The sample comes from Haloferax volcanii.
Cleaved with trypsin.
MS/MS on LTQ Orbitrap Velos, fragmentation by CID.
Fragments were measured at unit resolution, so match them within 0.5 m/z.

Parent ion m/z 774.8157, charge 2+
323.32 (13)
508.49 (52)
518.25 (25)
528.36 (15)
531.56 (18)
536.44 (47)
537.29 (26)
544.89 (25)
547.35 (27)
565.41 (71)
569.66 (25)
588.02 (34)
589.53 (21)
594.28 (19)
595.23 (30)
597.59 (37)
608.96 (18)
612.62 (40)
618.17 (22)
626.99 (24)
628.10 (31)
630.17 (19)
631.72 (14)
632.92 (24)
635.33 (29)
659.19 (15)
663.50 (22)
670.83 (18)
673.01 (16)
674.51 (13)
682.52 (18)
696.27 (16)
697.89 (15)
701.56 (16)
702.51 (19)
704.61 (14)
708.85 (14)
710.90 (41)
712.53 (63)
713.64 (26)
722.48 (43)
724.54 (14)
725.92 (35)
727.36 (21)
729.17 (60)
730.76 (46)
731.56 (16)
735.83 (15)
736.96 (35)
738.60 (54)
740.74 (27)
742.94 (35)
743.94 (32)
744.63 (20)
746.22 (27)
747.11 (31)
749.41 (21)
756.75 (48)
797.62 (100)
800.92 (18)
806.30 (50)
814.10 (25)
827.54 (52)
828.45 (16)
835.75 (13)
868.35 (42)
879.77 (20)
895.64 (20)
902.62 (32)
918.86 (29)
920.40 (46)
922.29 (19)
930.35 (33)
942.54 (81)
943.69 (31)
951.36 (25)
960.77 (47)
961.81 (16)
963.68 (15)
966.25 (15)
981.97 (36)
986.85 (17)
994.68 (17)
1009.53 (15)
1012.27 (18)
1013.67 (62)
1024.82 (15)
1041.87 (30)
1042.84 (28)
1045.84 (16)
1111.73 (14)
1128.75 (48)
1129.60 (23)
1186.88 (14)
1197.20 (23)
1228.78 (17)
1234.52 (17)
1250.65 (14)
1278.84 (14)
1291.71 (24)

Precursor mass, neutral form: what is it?
1547.617 Da, calculated as (m/z − 1.00728) × 2.

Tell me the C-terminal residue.
Residue: arginine (R).

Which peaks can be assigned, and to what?
y4 (508.49) | b5 (536.44) | y5 (565.41) | y12++ (710.90) | y6 (712.53) | y6 M+1 (713.64) | b7 (722.48) | y7 (827.54) | y7 M+1 (828.45) | y8 (942.54) | y8 M+1 (943.69) | y9 (1013.67) | y10 (1128.75) | y10 M+1 (1129.60) | y11 (1291.71)

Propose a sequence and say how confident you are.
#1 AGEYDADDFGGEFR - near certain, 99%

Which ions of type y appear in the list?
y4, y5, y6, y7, y8, y9, y10, y11 and y12.

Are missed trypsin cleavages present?
Missed cleavages: none.

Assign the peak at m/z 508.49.
Peak m/z 508.49 -> y4: the last 4 residues (GEFR), charge 1+.